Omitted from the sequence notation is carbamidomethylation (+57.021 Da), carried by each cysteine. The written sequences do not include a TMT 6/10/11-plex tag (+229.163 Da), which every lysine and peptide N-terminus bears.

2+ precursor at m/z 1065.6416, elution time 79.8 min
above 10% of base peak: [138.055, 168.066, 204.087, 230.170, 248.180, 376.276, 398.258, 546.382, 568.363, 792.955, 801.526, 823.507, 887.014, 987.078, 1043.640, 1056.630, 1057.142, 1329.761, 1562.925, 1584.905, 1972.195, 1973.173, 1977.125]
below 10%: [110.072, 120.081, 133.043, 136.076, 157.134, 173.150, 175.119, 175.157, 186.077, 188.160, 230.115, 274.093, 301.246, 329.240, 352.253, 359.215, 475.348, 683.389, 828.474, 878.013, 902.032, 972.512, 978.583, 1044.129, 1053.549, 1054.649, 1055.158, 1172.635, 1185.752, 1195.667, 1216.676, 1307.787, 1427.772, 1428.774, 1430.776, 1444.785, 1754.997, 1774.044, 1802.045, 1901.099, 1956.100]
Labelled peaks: y(1) +K at 376.276; y(2) +V at 475.348; y(3) +A at 546.382; y(4) +D[Cation:Na] at 683.389; y(9) at 1216.676; y(10) +L at 1329.761; y(11) +D at 1444.785; y(12) +K at 1802.045; b(1) +V at 329.240; b(3) +KD at 801.526; b(7) at 1185.752; b(10) +YVD[Cation:Na] at 1584.905; b(10)++ at 792.955; b(11)++ +A at 828.474; b(12) +V at 1754.997; b(12)++ at 878.013; y(11)-NH3 at 1427.772; a(1) at 301.246; parent-H2O++ at 1056.630; immonium Y at 136.076; cleaved tag at 230.170; y(11)-NH3 isotope at 1428.774
ID: VKDLATVYVDAVK with a sodium ion in place of a proton (+21.982 Da) (unlocalised) (prob. 90%)
Protein's organism: Canis lupus; Neutral mass: 2129.269 Da

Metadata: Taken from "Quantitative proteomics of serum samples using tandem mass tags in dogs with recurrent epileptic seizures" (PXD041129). Organism of origin: Canis lupus. Experimental condition: material: serum. enzyme=trypsin. Spectra from Q Exactive.